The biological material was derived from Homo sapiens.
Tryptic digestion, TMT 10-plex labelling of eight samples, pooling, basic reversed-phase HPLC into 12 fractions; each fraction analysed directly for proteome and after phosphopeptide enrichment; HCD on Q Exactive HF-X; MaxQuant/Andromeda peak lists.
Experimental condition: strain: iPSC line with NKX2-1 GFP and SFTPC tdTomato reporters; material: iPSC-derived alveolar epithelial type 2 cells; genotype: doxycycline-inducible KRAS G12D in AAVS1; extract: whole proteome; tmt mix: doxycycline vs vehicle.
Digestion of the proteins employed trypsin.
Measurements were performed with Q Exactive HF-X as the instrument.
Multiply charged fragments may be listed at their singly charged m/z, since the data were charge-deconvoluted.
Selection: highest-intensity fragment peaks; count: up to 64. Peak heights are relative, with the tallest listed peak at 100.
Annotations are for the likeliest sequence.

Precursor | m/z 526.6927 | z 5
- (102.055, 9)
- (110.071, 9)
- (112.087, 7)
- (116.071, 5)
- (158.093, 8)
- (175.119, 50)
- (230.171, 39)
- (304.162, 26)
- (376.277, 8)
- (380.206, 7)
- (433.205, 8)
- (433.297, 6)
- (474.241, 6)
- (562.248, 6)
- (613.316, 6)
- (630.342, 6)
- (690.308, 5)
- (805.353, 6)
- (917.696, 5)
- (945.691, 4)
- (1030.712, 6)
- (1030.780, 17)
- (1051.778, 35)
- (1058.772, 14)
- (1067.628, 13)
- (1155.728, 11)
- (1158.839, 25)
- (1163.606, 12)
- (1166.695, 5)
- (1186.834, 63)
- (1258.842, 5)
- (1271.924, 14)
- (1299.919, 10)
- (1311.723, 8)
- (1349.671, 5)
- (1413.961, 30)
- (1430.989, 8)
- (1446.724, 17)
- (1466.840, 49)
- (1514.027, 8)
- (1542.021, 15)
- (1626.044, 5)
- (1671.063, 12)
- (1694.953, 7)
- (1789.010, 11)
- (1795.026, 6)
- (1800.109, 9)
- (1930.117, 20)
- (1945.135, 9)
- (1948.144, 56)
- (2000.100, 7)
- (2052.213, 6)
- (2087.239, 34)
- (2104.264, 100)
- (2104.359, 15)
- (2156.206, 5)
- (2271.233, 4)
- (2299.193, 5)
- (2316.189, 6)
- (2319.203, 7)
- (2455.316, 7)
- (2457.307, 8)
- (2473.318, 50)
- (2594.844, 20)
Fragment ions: 175.119 = y1+, 1466.840 = b9+, 230.171 = tag ion, 1446.724 = y10+, 1067.628 = b5-NH3+, 1163.606 = y7+, 102.055 = imm(E), 158.093 = y1-NH3+, 2000.100 = y13+, 112.087 = imm(R-NH3), 1694.953 = b11+, 2455.316 = b15+, 474.241 = b2+, 613.316 = b3-NH3+, 2052.213 = b12+, 630.342 = b3+, 2156.206 = y14+, 1166.695 = b6-NH3+, 1349.671 = y9+, 2271.233 = y15+
Sequence: [TMT6plex]-EDRPK[TMT6plex]VPADVEK[TMT6plex]C[Carbamidomethyl]QDR
Estimated confidence: confident
Modified residues: a TMT 6/10/11-plex tag on the N-terminus, a TMT 6/10/11-plex tag on K5, a TMT 6/10/11-plex tag on K12 and carbamidomethylation on C13; Error: +0.3 ppm; Share of listed intensity explained: 27%; Cleavages seen: 9 of 15; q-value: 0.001; From protein: Sorting nexin-30 (SNX30, Q5VWJ9); Taxon: Homo sapiens; Measured neutral mass: 2628.427 Da